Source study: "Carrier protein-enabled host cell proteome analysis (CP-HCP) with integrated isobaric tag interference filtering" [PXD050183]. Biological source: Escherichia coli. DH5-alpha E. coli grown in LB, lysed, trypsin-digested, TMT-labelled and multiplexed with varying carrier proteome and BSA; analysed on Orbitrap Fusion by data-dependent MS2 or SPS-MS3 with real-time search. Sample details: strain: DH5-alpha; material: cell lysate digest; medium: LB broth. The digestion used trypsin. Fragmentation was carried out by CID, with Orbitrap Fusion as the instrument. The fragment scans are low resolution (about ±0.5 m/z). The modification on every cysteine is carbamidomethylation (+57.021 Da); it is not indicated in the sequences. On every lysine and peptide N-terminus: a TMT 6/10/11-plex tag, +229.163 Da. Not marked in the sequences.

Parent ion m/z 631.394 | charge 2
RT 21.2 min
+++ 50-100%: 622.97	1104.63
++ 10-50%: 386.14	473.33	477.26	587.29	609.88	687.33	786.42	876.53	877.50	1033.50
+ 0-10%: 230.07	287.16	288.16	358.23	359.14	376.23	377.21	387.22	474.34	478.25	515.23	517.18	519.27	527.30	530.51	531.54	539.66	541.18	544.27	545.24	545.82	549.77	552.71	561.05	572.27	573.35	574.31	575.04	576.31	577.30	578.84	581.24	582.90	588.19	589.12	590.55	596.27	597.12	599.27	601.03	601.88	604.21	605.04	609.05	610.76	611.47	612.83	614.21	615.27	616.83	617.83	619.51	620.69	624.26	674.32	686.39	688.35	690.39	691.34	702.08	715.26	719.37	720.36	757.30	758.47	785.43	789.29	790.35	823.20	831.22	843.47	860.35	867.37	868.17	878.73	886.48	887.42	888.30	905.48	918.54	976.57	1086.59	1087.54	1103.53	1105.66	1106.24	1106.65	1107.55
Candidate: GVWNVTK
Posterior probability: 0.98
Also possible: -
Mods: only the fixed ones
Calculated monoisotopic mass: 1260.7596 Da
Bonds covered: 6 of 6
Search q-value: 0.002
Species: Escherichia coli
Precursor neutral mass: 1260.773 Da
Stretches of unproven order: none
Annotation: 287.16 (b1), 358.23 (a2 or y1-H2O), 376.23 (y1), 386.14 (b2), 477.26 (y2), 544.27 (a3), 572.27 (b3), 576.31 (y3), 686.39 (b4), 690.39 (y4), 785.43 (b5), 876.53 (y5), 886.48 (b6)